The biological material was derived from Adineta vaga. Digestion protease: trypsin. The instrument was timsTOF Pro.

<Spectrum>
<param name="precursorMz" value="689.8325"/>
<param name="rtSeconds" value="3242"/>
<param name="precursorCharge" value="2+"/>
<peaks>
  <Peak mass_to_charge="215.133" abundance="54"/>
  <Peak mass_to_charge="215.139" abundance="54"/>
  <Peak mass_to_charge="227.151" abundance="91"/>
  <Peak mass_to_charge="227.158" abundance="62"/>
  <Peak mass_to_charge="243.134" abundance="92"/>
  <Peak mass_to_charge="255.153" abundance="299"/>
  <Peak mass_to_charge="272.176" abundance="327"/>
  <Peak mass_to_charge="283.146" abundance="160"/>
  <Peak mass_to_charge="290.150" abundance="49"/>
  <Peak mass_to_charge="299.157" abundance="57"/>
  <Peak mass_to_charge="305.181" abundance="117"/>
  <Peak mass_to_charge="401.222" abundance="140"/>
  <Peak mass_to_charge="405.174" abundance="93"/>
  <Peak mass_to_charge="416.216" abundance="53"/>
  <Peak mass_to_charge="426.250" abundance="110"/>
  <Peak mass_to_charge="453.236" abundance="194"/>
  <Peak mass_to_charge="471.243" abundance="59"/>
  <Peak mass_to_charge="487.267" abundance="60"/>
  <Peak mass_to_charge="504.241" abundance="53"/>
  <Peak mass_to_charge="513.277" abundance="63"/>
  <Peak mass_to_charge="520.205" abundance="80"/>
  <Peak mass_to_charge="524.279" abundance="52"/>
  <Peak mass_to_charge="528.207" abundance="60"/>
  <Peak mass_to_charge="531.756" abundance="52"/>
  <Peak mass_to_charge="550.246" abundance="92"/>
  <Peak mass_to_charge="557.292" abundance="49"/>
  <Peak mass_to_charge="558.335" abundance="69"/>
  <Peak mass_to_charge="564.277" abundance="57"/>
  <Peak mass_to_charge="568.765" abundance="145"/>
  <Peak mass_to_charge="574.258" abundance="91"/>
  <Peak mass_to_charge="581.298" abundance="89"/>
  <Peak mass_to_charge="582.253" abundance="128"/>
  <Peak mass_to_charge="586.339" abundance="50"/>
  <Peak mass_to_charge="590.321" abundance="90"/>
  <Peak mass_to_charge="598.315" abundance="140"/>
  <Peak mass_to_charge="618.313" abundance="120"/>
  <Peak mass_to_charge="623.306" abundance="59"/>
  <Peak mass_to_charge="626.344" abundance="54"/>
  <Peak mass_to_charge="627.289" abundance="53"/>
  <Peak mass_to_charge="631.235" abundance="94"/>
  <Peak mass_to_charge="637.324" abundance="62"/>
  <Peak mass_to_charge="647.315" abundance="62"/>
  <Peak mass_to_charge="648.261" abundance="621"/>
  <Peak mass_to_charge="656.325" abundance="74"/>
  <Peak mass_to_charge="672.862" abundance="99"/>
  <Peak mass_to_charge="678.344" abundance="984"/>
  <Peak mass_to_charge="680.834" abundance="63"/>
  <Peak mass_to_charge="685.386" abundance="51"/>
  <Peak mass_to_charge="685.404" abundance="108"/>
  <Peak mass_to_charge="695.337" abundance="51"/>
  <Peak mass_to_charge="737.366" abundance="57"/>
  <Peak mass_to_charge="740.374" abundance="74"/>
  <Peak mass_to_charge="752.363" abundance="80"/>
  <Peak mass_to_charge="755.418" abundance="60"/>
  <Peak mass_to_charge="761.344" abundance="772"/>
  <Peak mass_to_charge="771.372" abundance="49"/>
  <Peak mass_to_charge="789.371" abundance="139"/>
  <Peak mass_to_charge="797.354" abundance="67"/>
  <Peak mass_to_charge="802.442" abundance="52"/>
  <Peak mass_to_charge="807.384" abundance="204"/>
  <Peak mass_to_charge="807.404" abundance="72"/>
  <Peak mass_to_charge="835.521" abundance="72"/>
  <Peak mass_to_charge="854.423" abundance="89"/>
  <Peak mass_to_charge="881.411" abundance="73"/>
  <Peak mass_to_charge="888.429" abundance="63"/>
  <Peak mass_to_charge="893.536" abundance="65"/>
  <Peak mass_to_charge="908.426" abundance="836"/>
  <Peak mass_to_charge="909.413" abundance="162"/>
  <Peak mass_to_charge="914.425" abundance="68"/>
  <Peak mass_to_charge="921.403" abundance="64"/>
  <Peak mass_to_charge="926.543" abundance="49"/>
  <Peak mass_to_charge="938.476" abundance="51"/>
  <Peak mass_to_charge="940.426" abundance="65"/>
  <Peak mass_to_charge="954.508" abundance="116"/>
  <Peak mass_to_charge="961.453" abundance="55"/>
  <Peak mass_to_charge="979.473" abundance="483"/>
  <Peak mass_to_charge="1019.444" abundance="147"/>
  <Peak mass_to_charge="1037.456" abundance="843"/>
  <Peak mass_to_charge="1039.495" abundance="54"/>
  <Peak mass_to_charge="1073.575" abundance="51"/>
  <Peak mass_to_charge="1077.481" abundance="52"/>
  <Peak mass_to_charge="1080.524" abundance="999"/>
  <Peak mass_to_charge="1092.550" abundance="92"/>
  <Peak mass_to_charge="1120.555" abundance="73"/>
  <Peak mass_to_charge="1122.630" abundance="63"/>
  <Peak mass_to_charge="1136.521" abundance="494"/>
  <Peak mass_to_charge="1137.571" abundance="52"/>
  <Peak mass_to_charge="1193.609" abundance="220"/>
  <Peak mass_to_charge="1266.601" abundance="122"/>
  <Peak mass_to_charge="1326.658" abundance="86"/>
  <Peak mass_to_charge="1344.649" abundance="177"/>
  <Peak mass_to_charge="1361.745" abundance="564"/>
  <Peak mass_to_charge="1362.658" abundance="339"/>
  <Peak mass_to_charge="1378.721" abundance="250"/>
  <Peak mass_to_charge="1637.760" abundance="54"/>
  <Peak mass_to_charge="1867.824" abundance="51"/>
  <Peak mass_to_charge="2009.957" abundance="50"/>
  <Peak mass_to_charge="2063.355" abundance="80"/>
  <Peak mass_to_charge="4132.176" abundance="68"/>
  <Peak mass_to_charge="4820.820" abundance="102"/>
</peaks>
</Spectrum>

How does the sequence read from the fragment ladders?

A precursor at m/z 689.8325 with charge 2+ means a neutral mass of 1377.650 Da.

For the y series, read from the C-terminus and start from water plus a proton (19.018):
y2 290.150: +271.132 = maybe D + R; order not shown
y3 405.174: +115.024 = D
y4 520.205: +115.031 = D
y5 648.261: +128.056 = Q
y6 761.344: +113.083 = L/I
y7 908.426: +147.082 = F
y8 1037.456: +129.030 = E
y9 1136.521: +99.065 = V
Subtract the last y ion from the whole peptide (MH+): 242.14 = maybe E + L/I, or K + N; order not shown

b ladder (N-terminus first), start = proton (1.007):
b2 243.134: +242.127 = maybe E + L/I, or K + N; order not shown
b4 471.243: +228.109 = maybe D + L/I, or E + V, or M + P; order not shown
b5 618.313: +147.070 = F

From these steps alone: [gap 242.127]VEFLQDD[gap 271.132]. Leu and Ile weigh the same, so both are written L.

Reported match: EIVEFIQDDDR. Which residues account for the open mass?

242.127 Da is EI, whose residues add up to 242.127.
271.132 Da is DR, whose residues add up to 271.128.
The peptide's calculated mass is 1377.641 Da.

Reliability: 0.99
Identified fragments:
215.139 → a2
243.134 → b2
290.150 → y2
405.174 → y3
453.236 → b4-H2O
471.243 → b4
520.205 → y4
568.765 → y9++
590.321 → a5
618.313 → b5
631.235 → y5-NH3
648.261 → y5
680.834 → prec-H2O++
761.344 → y6
908.426 → y7
1019.444 → y8-H2O
1037.456 → y8
1136.521 → y9